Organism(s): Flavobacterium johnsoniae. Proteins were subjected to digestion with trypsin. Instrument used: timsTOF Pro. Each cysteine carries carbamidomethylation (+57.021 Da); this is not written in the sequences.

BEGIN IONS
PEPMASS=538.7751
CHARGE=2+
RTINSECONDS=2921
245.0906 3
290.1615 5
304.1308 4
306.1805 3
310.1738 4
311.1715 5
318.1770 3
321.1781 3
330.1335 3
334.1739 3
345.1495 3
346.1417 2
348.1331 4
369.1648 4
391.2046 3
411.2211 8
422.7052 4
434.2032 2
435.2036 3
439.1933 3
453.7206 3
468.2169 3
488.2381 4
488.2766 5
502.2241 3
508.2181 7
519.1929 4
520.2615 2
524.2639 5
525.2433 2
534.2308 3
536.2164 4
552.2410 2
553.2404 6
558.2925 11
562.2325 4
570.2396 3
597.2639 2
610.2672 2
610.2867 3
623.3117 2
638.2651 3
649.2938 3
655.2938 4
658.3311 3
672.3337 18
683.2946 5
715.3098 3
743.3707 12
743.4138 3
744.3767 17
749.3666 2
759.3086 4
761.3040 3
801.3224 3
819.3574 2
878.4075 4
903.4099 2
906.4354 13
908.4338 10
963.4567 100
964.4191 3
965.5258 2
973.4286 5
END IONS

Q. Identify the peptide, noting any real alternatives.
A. IGYANFTYK (99%)

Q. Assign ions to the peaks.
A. a3 at 306.1805, y2 at 310.1738, b3 at 334.1739, y3 at 411.2211, internal ANFT at 434.2032, y7^2+ at 453.7206, b5-NH3 at 502.2241, y4 at 558.2925, b6-NH3 at 649.2938, y5 at 672.3337, y6 at 743.3707, b7-H2O at 749.3666, y7 at 906.4354, y8 at 963.4567

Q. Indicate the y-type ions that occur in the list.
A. y2, y3, y4, y5, y6, y7 and y8.